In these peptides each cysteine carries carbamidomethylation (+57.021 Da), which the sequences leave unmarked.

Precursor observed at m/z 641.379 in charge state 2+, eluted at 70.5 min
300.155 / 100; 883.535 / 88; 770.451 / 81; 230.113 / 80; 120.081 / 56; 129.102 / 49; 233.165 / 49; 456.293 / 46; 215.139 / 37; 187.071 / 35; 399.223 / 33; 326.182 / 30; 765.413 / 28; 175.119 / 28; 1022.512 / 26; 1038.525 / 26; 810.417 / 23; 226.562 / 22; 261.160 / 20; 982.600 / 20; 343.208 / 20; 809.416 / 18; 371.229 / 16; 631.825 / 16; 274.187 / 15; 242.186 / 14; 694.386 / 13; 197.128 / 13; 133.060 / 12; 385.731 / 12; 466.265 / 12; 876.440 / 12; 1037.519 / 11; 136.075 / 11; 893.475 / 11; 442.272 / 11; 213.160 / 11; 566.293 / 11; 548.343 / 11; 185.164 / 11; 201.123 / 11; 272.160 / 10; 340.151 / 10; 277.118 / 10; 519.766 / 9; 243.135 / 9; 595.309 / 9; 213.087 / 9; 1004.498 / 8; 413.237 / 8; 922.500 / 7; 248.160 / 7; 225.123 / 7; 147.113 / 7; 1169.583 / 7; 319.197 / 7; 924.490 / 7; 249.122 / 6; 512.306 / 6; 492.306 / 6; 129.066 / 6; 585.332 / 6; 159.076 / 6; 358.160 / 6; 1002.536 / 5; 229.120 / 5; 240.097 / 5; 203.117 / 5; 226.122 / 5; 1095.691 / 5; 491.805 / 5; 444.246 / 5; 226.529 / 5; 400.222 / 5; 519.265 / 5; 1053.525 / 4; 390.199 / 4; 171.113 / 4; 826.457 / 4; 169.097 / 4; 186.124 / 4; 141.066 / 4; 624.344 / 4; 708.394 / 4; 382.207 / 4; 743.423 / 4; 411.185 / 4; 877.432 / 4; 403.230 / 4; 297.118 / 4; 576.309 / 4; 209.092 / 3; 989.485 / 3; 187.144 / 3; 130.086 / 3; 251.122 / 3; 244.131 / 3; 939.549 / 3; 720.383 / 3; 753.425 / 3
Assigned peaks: 175.119 y(1), 343.208 y(3), 456.293 y(4), 585.332 y(5), 770.451 y(7), 385.731 y(7)++, 883.535 y(8), 442.272 y(8)++, 982.600 y(9), 491.805 y(9)++, 1095.691 y(10), 548.343 y(10)++, 187.071 b(2), 300.155 b(3), 399.223 b(4), 512.306 b(5), 939.549 b(9), 326.182 y(3)-NH3, 624.344 y(6)-H2O, 753.425 y(7)-NH3, 159.076 a(2), 272.160 a(3), 371.229 a(4)
Candidates, best first: {"GELVLKGEIPAR": 0.99}
Share of listed intensity explained: 39%
From protein: Amidohydrolase, imidazolonepropionase (Ferpe_0662, H9UB97)
Location: 210-221
Precursor neutral mass: 1280.743 Da

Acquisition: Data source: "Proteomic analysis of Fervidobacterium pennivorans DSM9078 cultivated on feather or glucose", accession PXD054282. Taxonomy: Fervidobacterium pennivorans DSM 9078. Experimental condition: strain: DSM 9078; genome: CP003260. Proteins were cut into peptides with trypsin. MS used: Orbitrap Exploris 480.